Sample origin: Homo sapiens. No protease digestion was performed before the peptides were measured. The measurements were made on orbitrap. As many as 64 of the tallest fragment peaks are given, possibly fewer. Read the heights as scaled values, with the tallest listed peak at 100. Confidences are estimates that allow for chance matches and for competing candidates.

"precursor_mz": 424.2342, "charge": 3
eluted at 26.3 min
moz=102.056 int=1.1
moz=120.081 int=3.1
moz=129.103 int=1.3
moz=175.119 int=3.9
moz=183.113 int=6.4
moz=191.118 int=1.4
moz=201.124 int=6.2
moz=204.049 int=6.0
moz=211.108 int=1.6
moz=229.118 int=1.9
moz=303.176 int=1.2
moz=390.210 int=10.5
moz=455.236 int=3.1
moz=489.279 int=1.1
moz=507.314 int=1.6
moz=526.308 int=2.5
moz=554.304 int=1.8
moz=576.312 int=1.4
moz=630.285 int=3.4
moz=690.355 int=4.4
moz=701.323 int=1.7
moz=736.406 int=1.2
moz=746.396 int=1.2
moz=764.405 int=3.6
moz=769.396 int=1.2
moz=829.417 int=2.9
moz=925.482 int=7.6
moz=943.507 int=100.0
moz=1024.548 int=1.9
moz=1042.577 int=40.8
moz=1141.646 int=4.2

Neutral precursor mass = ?
1269.681 Da = 3 × (m/z − 1.00728).

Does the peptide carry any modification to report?
No, none.

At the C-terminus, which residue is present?
Arginine (R).

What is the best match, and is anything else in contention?
EVVPRGGSVSQR [0.99]

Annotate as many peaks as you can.
102.056 -> a1, 175.119 -> y1, 201.124 -> a2, 211.108 -> b2-18, 229.118 -> b2, 303.176 -> y2, 390.210 -> y3, 455.236 -> PRGGS internal, 489.279 -> y4, 554.304 -> PRGGSV internal, 576.312 -> y5, 690.355 -> y7, 764.405 -> b8-18, 943.507 -> y9, 1042.577 -> y10, 1141.646 -> y11

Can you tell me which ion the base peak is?
The annotation at m/z 943.507 is y9, which stands for the last 9 residues (PRGGSVSQR), charge 1+.

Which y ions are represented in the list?
y1, y2, y3, y4, y5, y7, y9, y10 and y11.

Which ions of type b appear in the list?
b2.

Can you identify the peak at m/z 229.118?
m/z 229.118 is labelled b2, which refers to the first 2 residues (EV), charge 1+.